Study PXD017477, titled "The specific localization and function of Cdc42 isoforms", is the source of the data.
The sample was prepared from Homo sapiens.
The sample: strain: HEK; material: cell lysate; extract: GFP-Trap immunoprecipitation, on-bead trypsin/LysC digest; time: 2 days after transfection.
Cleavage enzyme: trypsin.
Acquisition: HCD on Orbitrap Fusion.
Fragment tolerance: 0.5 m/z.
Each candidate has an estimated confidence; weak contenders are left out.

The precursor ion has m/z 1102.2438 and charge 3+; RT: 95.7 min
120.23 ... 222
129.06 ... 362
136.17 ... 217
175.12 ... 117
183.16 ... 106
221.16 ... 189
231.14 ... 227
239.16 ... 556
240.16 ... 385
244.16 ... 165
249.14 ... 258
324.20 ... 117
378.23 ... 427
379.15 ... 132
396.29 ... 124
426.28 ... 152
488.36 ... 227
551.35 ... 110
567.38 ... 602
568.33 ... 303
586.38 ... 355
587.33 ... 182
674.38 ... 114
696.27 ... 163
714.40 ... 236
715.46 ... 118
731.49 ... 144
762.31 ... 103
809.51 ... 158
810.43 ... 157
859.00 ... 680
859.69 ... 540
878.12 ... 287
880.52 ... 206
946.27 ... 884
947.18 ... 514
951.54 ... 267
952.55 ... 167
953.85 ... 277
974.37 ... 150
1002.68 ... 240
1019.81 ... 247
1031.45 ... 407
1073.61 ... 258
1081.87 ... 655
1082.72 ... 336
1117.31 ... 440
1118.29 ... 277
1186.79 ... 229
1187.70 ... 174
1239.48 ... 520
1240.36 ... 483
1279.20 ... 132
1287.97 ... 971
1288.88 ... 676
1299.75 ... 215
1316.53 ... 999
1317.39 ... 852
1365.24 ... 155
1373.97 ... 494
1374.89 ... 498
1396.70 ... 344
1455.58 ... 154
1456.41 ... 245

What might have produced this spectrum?
FTFYDGPPFATGLPHYGHILAGTIKDIVTR
Certainty: almost certain, 99%
Alternative assignments: none in contention

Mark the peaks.
- 136.17: imm(Y)
- 175.12: y1
- 221.16: a2
- 231.14: b2-H2O
- 249.14: b2
- 378.23: b3-H2O
- 379.15: b3-H2O iso1
- 396.29: b3
- 488.36: y4
- 674.38: b5
- 714.40: y6-NH3
- 715.46: y6-NH3 iso1
- 731.49: y6
- 859.00: y24+++ or b24+++
- 878.12: y25+++
- 946.27: y17++
- 1002.68: y9 or y18++
- 1019.81: y28+++
- 1031.45: y19++
- 1073.61: y10
- 1081.87: y20++
- 1117.31: y21++
- 1186.79: y11
- 1187.70: y11 iso1
- 1239.48: y23++
- 1287.97: y24++ or b24++
- 1299.75: y12
- 1316.53: y25++
- 1373.97: y26++
- 1396.70: b13-H2O
- 1455.58: y27++

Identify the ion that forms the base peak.
The peak at m/z 1316.53 is assigned to y25++, which represents the last 25 residues (GPPFATGLPHYGHILAGTIKDIVTR), charge 2+.